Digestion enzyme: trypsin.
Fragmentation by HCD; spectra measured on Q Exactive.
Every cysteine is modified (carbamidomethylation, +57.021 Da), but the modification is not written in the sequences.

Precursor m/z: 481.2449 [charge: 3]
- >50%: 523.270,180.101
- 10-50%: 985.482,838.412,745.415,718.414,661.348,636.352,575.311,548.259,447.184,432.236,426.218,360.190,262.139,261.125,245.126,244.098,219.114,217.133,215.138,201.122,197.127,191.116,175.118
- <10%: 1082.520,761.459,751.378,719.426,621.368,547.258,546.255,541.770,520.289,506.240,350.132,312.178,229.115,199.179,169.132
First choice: LM[+15.9949]VPFSDIPNHR
How sure: 0.99
Modifications: oxidation on M2 | Chemical formula: C64H100N18O18S | Calculated monoisotopic mass: 1440.7184 Da | Share of listed intensity explained: 63% | Bonds covered: 10 of 11
What each peak is: y4 at 523.270 | b2 at 261.125 | y1 at 175.118 | int. PFSD at 447.184 | int. PF-CO at 217.133 | y5 at 636.352 | y7 at 838.412 | int. DI-CO at 201.122 | int. PF at 245.126 | b2-CH4SO at 197.127 | y4++ at 262.139 | y8 at 985.482 | y3 at 426.218 | b3 at 360.190 | y9++ at 541.770 | y6 at 751.378 | int. DI at 229.115 | y9 at 1082.520 | y2 at 312.178 | int. FSD at 350.132 | y4-NH3 at 506.240